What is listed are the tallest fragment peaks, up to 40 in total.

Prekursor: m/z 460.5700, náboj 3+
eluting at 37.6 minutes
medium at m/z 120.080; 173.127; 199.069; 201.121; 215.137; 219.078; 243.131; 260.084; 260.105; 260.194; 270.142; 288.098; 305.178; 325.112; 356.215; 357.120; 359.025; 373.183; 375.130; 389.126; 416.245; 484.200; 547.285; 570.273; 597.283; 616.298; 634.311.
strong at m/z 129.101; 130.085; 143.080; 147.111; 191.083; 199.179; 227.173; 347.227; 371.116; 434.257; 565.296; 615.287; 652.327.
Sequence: LLESGDLSMSSIK
Chance of being right: 99%
Also possible: nothing close
Modified residues: none
Chemical formula: C58H102N14O22S
Monoisotopic mass: 1378.7014 Da
Error: -9.6 ppm
Cleavages seen: 9 of 12
From protein: AP-3 complex subunit delta-1 (AP3D1, O14617)
Organism: Homo sapiens
Matched peaks: 147.11: y1 +K; 260.19: y2 +I; 347.23: y3 +S; 434.26: y4 +S; 565.30: y5 +M; 652.33: y6 +S; 227.17: b2 +LL; 356.22: b3 +E; 615.29: b6 +SGD; 129.10: y1-H2O; 130.09: y1-NH3; 416.25: y4-H2O; 547.29: y5-H2O; 634.31: y6-H2O; 597.28: b6-H2O; 199.18: a2; 173.13: internal LS-CO; 191.08: internal SM-CO; 201.12: internal LS; 215.14: internal LE-CO; 219.08: internal SM; 243.13: internal LE; 260.08: internal SGD; 389.13: internal ESGD

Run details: The specimen is from Homo sapiens. The enzyme used for digestion was trypsin. The data were collected using HCD fragmentation.